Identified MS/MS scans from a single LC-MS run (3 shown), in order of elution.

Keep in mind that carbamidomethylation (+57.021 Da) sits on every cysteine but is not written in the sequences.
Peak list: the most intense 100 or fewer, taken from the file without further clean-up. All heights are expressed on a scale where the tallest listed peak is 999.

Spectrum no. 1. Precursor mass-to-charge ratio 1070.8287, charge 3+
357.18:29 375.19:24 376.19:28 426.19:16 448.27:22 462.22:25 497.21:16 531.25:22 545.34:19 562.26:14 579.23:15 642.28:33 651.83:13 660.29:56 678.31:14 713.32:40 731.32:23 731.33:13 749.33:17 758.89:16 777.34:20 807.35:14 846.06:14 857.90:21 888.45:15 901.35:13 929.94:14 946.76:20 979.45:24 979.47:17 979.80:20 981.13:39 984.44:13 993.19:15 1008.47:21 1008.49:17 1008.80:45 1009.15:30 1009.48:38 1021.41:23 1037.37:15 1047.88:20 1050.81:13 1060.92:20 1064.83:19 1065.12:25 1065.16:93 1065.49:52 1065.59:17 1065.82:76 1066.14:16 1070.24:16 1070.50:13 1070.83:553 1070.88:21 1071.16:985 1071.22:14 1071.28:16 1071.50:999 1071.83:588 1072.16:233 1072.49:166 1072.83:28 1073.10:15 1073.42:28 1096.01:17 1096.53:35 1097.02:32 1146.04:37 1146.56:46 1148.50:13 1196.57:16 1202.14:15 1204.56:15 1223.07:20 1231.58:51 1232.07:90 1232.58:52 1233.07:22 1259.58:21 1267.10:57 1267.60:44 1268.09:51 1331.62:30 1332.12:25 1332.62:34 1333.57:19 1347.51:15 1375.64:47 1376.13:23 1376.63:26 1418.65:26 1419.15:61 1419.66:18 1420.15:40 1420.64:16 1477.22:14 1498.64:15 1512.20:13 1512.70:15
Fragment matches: 357.18 is b4-18, 375.19 is b4, 448.27 is y4, 462.22 is b5, 531.25 is b6-18, 545.34 is y5, 651.83 is y11^2, 660.29 is b7-18, 678.31 is b7, 731.32 is b8-18, 749.33 is b8, 758.89 is y13^2, 1064.83 is parent-18^3, 1065.16 is parent-17^3, 1065.49 is parent-17^3 iso1, 1065.82 is parent-17^3 iso2, 1070.83 is parent^3, 1071.16 is parent^3 iso1, 1071.50 is parent^3 iso2, 1071.83 is parent^3 iso3, 1146.04 is y20^2, 1146.56 is y20^2 iso1, 1223.07 is y22-17^2, 1231.58 is y22^2, 1232.07 is y22^2 iso1, 1232.58 is y22^2 iso2, 1267.10 is y23^2, 1267.60 is y23^2 iso1, 1268.09 is y23^2 iso2, 1331.62 is y24^2, 1332.12 is y24^2 iso1, 1332.62 is y24^2 iso2, 1333.57 is b25^2, 1418.65 is y26^2, 1419.15 is y26^2 iso1, 1419.66 is y26^2 iso2, 1420.15 is y26^2 iso3
Hits:
1. STSVSSEAGNTTAEDEQTIRDDYAHPTSLK 0.90

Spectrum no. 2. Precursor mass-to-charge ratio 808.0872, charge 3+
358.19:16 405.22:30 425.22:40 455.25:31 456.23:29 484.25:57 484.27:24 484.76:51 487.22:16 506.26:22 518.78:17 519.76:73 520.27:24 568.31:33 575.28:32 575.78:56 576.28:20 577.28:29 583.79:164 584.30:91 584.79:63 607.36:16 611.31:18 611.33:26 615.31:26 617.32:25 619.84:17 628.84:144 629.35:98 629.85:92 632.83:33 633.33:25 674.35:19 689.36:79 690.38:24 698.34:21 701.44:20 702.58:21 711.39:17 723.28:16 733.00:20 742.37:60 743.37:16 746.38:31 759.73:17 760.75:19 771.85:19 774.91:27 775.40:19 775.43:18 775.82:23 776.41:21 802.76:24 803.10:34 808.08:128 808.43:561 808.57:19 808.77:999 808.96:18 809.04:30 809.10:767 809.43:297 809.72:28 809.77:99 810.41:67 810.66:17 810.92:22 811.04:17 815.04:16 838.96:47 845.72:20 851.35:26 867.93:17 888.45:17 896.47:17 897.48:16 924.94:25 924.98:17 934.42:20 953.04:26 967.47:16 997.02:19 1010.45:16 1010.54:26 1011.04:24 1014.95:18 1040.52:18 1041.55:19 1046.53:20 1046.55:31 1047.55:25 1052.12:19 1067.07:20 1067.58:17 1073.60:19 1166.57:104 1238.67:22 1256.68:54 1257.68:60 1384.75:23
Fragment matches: 425.22 is internal-PQAQ, 484.25 is b9^2, 519.76 is b10^2, 520.27 is b10^2 iso1, 575.28 is b11-17^2, 577.28 is y5, 583.79 is b11^2, 584.30 is b11^2 iso1, 584.79 is b11^2 iso2, 611.33 is b6, 619.84 is y11-18^2, 628.84 is y11^2, 629.35 is y11^2 iso1, 629.85 is y11^2 iso2, 690.38 is y6, 742.37 is b7, 743.37 is b7 iso1, 808.08 is parent^3, 967.47 is b9, 1046.53 is y9, 1166.57 is b11, 1238.67 is y11-18, 1256.68 is y11, 1257.68 is y11 iso1, 1384.75 is y12
Hits:
1. VGRPSNMPQAQPIIDQLTEEAK 0.90

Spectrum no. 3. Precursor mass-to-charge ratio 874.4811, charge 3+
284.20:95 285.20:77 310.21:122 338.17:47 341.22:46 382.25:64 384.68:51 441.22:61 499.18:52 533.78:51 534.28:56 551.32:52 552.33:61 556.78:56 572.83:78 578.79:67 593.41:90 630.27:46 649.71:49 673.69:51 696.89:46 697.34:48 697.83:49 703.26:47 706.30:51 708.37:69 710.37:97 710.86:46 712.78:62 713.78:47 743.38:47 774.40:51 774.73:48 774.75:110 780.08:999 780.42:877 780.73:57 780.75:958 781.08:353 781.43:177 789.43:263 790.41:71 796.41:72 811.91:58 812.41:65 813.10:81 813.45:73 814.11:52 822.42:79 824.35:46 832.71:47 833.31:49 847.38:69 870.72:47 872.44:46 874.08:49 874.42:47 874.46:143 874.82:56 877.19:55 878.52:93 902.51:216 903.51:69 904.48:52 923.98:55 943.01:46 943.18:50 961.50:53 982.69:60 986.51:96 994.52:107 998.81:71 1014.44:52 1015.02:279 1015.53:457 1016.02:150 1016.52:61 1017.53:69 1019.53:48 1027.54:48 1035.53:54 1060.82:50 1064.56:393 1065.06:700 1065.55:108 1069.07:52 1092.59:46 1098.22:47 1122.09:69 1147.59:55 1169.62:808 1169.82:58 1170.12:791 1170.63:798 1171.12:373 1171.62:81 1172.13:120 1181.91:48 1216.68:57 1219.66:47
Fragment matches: 284.20 is b3, 310.21 is internal-LVP, 551.32 is y5, 593.41 is b6, 780.08 is y21^3, 780.42 is y21^3 iso1, 780.75 is y21^3 iso2, 789.43 is y7, 813.10 is y22^3, 902.51 is y8, 903.51 is y8 iso1, 943.01 is y16^2, 986.51 is y17^2, 1015.02 is y18^2, 1015.53 is y18^2 iso1, 1016.02 is y18^2 iso2, 1016.52 is y18^2 iso3, 1027.54 is b19-17^2, 1064.56 is y19^2, 1065.06 is y19^2 iso1, 1065.55 is y19^2 iso2, 1169.62 is y21^2, 1170.12 is y21^2 iso1, 1170.63 is y21^2 iso2, 1171.12 is y21^2 iso3
Hits:
1. ALVPIVGSNEQQLEQIITHSLFGK 0.90

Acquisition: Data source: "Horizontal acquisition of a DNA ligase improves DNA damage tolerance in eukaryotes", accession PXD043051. Sampled organism(s): Adineta vaga. The sample: material: whole animal soluble protein extract. The proteins were cleaved with trypsin. Mass spectrometer: timsTOF Pro.